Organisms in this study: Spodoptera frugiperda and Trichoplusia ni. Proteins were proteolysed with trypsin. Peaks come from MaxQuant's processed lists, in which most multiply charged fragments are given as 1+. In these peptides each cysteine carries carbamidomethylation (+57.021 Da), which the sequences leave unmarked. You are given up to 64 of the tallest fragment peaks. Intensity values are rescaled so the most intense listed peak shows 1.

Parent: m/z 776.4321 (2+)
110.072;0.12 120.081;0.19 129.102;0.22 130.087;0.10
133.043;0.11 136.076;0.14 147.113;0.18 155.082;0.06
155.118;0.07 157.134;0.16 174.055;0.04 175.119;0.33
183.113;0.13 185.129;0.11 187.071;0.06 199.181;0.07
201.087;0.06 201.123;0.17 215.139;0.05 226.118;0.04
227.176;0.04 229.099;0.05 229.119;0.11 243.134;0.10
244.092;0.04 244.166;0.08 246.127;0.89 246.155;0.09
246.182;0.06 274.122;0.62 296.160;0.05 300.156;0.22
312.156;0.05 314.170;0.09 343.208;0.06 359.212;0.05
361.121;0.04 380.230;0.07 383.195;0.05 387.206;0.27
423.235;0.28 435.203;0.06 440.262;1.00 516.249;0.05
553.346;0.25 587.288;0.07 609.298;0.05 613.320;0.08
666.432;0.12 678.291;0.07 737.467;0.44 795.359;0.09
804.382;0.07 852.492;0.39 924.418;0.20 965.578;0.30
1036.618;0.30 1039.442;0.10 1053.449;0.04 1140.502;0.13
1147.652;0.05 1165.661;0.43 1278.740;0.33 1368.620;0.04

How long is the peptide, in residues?
The peptide has 14 residues.

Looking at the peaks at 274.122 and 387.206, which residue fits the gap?
With a residue mass of 113.084, leucine or isoleucine (L/I) matches the gap of 113.084.

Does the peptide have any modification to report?
No, none.

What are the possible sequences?
#1 CLIEALDAILPPAR 0.99

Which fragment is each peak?
175.119 → y1+
246.155 → y2+
343.208 → y3+
440.262 → y4+
553.346 → y5+
666.432 → y6+
737.467 → y7+
852.492 → y8+
965.578 → y9+
1036.618 → y10+
1165.661 → y11+
1278.740 → y12+
274.122 → b2+
387.206 → b3+
516.249 → b4+
587.288 → b5+
423.235 → y4-NH3+
1147.652 → y11-H2O+
133.043 → a1+
246.127 → a2+
359.212 → a3+
157.134 → internal AL-CO
185.129 → internal AL
187.071 → internal DA
199.181 → internal LI-CO
201.087 → internal EA
201.123 → internal LD-CO
215.139 → internal IE-CO
227.176 → internal LI
229.119 → internal LD
243.134 → internal IE
296.160 → internal IEA-H2O
300.156 → internal ALD
314.170 → internal IEA

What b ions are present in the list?
b2, b3, b4 and b5.

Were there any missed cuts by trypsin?
The peptide contains none.

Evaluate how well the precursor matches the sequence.
Calculation gives m/z 776.4318, hence an error of +0.4 ppm.

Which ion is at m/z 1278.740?
The m/z 1278.740 peak is y12+, meaning the last 12 residues (IEALDAILPPAR), charge 1+.